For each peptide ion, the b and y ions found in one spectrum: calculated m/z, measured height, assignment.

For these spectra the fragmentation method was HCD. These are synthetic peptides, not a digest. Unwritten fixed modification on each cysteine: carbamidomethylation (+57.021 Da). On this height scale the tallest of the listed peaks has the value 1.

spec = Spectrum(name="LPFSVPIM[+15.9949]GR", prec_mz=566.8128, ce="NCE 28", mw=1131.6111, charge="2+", msms=[(589.313, 1.00, "y5"), (510.271, 0.69, "y9^2+"), (775.413, 0.38, "y7"), (211.144, 0.38, "b2"), (922.482, 0.27, "y8"), (544.313, 0.17, "b5"), (175.119, 0.16, "y1"), (688.381, 0.16, "y6"), (358.213, 0.10, "b3")])

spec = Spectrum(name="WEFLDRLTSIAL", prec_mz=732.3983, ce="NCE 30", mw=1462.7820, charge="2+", msms=[(316.129, 1.00, "b2"), (203.139, 0.92, "y2"), (132.102, 0.61, "y1"), (1261.658, 0.35, "b10"), (1001.599, 0.34, "y9"), (1277.710, 0.26, "y11"), (888.515, 0.25, "y8"), (463.198, 0.20, "b3"), (1061.542, 0.18, "b8"), (1332.695, 0.17, "b11"), (847.410, 0.16, "b6"), (574.790, 0.13, "b9^2+"), (773.488, 0.12, "y7"), (531.274, 0.08, "b8^2+"), (960.494, 0.08, "b7"), (666.851, 0.06, "b11^2+"), (480.751, 0.05, "b7^2+"), (424.208, 0.03, "b6^2+")])

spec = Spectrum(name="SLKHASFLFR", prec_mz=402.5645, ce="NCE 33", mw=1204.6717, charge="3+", msms=[(435.271, 1.00, "y3"), (175.119, 0.95, "y1"), (322.187, 0.85, "y2"), (669.372, 0.79, "y5"), (740.409, 0.72, "y6"), (582.340, 0.72, "y4"), (439.238, 0.71, "y7^2+"), (877.468, 0.24, "y7"), (233.642, 0.23, "b4^2+"), (466.277, 0.19, "b4"), (201.123, 0.17, "b2"), (503.285, 0.11, "y8^2+"), (312.677, 0.11, "b6^2+"), (537.314, 0.11, "b5"), (624.346, 0.08, "b6"), (269.161, 0.08, "b5^2+"), (386.211, 0.05, "b7^2+"), (771.415, 0.04, "b7"), (559.827, 0.02, "y9^2+"), (291.674, 0.02, "y4^2+"), (218.139, 0.02, "y3^2+"), (329.218, 0.02, "b3"), (335.190, 0.01, "y5^2+"), (161.597, 0.01, "y2^2+")])

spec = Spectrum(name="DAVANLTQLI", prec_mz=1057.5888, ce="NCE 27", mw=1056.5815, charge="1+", msms=[(584.304, 1.00, "b6"), (926.494, 0.66, "b9"), (685.352, 0.54, "b7"), (286.140, 0.39, "b3"), (471.220, 0.35, "b5"), (813.410, 0.35, "b8"), (357.177, 0.26, "b4"), (474.292, 0.18, "y4"), (373.245, 0.15, "y3"), (187.071, 0.09, "b2"), (587.376, 0.08, "y5"), (701.419, 0.08, "y6"), (132.102, 0.04, "y1")])

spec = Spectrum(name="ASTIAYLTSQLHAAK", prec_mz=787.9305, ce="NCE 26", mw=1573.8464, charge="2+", msms=[(1131.616, 1.00, "y10"), (855.468, 0.96, "y8"), (1202.653, 0.84, "y11"), (968.552, 0.81, "y9"), (426.246, 0.42, "y4"), (754.421, 0.36, "y7"), (373.208, 0.23, "b4"), (289.187, 0.22, "y3"), (601.830, 0.21, "y11^2+"), (260.124, 0.18, "b3"), (539.330, 0.18, "y5"), (444.245, 0.17, "b5"), (147.113, 0.15, "y1"), (708.896, 0.15, "y13^2+"), (658.372, 0.14, "y12^2+"), (1357.711, 0.13, "b13"), (607.309, 0.12, "b6"), (218.150, 0.10, "y2"), (1286.674, 0.10, "b12"), (667.389, 0.09, "y6"), (566.311, 0.09, "y10^2+"), (821.440, 0.07, "b8"), (752.412, 0.05, "y14^2+")])

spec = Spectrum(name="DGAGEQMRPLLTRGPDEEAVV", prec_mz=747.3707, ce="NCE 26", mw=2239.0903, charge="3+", msms=[(1012.479, 1.00, "b19^2+"), (976.960, 0.38, "b18^2+"), (1062.013, 0.37, "b20^2+"), (999.010, 0.18, "y18^2+"), (118.086, 0.14, "y1"), (217.155, 0.11, "y2"), (847.918, 0.09, "b16^2+"), (912.439, 0.05, "b17^2+"), (173.056, 0.05, "b2"), (244.093, 0.04, "b3"), (970.499, 0.03, "y17^2+"), (905.978, 0.03, "y16^2+"), (841.948, 0.03, "y15^2+"), (698.378, 0.02, "y13^2+"), (423.182, 0.02, "b8^2+"), (971.479, 0.02, "y9"), (430.157, 0.01, "b5"), (776.428, 0.01, "y14^2+"), (528.251, 0.01, "b10^2+")])

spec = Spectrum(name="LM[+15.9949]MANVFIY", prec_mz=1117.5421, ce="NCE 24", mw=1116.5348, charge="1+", msms=[(936.468, 1.00, "b8"), (676.316, 0.98, "b6"), (823.384, 0.66, "b7"), (577.247, 0.17, "b5"), (463.204, 0.08, "b4"), (655.345, 0.05, "y5"), (857.423, 0.05, "y7"), (392.167, 0.04, "b3"), (261.127, 0.03, "b2"), (442.234, 0.02, "y3"), (726.382, 0.02, "y6"), (1004.458, 0.01, "y8"), (541.302, 0.01, "y4"), (295.165, 0.01, "y2")])

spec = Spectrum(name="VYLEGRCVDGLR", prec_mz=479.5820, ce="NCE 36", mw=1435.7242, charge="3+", msms=[(587.803, 1.00, "y10^2+"), (345.224, 0.95, "y3"), (669.335, 0.55, "y11^2+"), (466.740, 0.54, "y8^2+"), (175.119, 0.50, "y1"), (531.261, 0.39, "y9^2+"), (719.350, 0.20, "y6"), (460.251, 0.10, "y4"), (263.139, 0.10, "b2"), (559.320, 0.04, "y5")])

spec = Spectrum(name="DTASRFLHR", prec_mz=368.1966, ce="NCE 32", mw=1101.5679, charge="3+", msms=[(443.754, 1.00, "y7^2+"), (175.119, 0.73, "y1"), (408.235, 0.50, "y6^2+"), (312.178, 0.26, "y2"), (572.330, 0.22, "y4"), (425.262, 0.14, "y3"), (494.278, 0.14, "y8^2+"), (217.082, 0.07, "b2"), (156.593, 0.03, "y2^2+"), (364.719, 0.03, "y5^2+"), (286.669, 0.02, "y4^2+"), (531.252, 0.01, "b5")])